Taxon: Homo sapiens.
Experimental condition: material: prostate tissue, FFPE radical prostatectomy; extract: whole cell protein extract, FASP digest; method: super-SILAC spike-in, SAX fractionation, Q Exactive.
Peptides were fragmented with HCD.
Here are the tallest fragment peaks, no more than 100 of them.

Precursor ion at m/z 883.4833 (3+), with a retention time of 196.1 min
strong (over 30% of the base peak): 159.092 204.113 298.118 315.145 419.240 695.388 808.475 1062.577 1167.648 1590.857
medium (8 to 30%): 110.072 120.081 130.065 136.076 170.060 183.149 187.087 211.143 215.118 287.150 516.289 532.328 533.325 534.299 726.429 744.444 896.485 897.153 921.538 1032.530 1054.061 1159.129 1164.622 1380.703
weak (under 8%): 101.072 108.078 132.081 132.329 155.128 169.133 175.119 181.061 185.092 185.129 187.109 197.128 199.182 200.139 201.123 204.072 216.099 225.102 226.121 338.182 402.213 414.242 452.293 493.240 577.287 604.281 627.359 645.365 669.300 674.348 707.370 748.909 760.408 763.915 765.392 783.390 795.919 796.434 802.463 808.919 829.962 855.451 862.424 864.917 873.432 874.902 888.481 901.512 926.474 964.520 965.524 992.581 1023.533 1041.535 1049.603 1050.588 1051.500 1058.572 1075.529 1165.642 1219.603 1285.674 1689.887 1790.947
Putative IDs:
  WQPIPVHTVPLSEDQLLYLPFR - very strong
Error: +4.5 ppm | Bond coverage: 14 of 21 | From protein: Prostatic acid phosphatase (ACP3, P15309) | Protein's organism: Homo sapiens | Observed mass: 2647.428 Da | Residues the ladder does not order: W1-Q2, P3-I4, P5-V6, T8-V9, P10-L11, S12-E13, P20-F21
Peaks accounted for: 101.072 is imm(Q), 110.072 is imm(H), 120.081 is imm(F), 136.076 is imm(Y), 159.092 is imm(W), 169.133 is int. PV-CO, 175.119 is y1, 183.149 is int. PI-CO, 197.128 is int. PV, 201.123 is int. TV, 211.143 is int. PI, 287.150 is a2, 298.118 is b2-NH3, 315.145 is b2, 338.182 is int. VHT, 402.213 is y3-NH3, 419.240 is y3, 532.328 is y4, 534.299 is int. PVHTV, 695.388 is y5, 795.919 is y13²⁺, 808.475 is y6, 855.451 is b15-H2O²⁺, 921.538 is y7, 964.520 is y16²⁺, 1041.535 is b9-NH3, 1049.603 is y8, 1054.061 is y18-NH3²⁺, 1058.572 is b9, 1062.577 is y18²⁺, 1159.129 is y20-NH3²⁺, 1164.622 is y9, 1167.648 is y20²⁺, 1380.703 is y11, 1590.857 is y13, 1790.947 is y15